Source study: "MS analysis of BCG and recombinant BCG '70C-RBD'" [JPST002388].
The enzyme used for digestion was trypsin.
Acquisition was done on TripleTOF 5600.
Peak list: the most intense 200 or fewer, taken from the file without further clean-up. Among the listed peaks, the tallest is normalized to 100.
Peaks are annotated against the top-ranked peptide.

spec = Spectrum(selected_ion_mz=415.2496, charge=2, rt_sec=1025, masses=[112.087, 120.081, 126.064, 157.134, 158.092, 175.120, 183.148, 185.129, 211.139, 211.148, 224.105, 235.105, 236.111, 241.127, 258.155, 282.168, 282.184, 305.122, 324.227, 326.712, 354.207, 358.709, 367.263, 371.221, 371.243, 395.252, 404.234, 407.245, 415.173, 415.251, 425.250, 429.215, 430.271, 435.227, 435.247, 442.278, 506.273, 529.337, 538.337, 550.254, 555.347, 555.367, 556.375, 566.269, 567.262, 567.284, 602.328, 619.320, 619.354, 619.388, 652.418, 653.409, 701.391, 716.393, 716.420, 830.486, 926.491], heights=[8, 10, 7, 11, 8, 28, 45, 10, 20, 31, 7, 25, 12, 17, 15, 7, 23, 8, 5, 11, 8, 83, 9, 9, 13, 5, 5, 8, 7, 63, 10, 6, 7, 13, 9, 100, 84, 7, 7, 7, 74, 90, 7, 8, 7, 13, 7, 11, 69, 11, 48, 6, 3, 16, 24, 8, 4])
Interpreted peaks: Imm-R-NH3 at 112.087, y1-NH3 at 158.092, y1 at 175.120, a2 at 183.148, b2 at 211.148, y2-CH4SO at 258.155, internal PLA at 282.184, y2-NH3 at 305.122, b3 at 324.227, y6-CH4SO²⁺ at 326.712, y6²⁺ at 358.709, y3-CH4SO at 371.243, parent²⁺ at 415.251, y3 at 435.247, y4-CH4SO at 442.278, y4 at 506.273, y5-NH3 at 602.328, y5 at 619.354, y6-CH4SO at 652.418, y6 at 716.420
Peptide: LPLAIM(ox)R
Probability: 98%
Modified residues: oxidation on M6
Chemical formula: C37H68N10O9S
Monoisotopic mass: 828.4891 Da
Mass error: -5.4 ppm
Share of listed intensity explained: 58%
Bonds covered: 5 of 6
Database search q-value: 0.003
Precursor neutral mass: 828.485 Da